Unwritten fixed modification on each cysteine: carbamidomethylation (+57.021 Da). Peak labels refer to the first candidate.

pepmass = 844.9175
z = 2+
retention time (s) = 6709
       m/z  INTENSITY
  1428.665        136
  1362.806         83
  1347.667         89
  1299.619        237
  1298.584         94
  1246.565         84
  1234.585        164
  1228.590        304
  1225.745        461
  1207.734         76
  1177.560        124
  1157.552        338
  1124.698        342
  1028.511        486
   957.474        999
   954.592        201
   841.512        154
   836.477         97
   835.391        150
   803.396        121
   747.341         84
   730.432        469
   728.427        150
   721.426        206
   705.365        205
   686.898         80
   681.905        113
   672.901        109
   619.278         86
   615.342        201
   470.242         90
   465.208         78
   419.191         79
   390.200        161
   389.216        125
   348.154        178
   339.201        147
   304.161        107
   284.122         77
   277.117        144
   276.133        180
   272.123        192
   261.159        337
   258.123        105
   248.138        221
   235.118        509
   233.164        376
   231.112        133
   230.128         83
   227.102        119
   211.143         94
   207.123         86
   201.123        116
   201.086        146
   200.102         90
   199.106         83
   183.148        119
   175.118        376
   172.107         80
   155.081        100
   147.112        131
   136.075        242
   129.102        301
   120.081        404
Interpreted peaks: y1+ +R = 175.118; y2+ +E = 304.161; y4+ +WE = 619.278; y5+ +Q = 747.341; y7+ +PI = 957.474; y8+ +A = 1028.511; y9+ +E = 1157.552; y10+ +A = 1228.590; y11+ +A = 1299.619; y12+ +E = 1428.665; b2+ +IF = 261.159; b3+ +E = 390.200; a2+ = 233.164; EAA internal = 272.123; PIQ internal = 339.201; FEA internal = 348.154; FEAA internal = 419.191; imm. F = 120.081
What it could be: {"IFEAAEAPIQWEER": "secure, 99%"}
Modifications: none; Monoisotopic mass: 1687.8206 Da; Bond coverage: 10 of 13; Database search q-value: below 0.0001; Protein: Isocitrate dehydrogenase [NAD] subunit, mitochondrial (IDH3A, A0A0B4KJS3); Precursor neutral mass: 1687.820 Da

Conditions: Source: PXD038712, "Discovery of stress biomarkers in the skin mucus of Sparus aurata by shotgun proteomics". Sample origin: Sparus aurata. Experimental condition: material: skin mucus; treatment: hypoxia. The proteins had been digested by trypsin. Run on Q Exactive.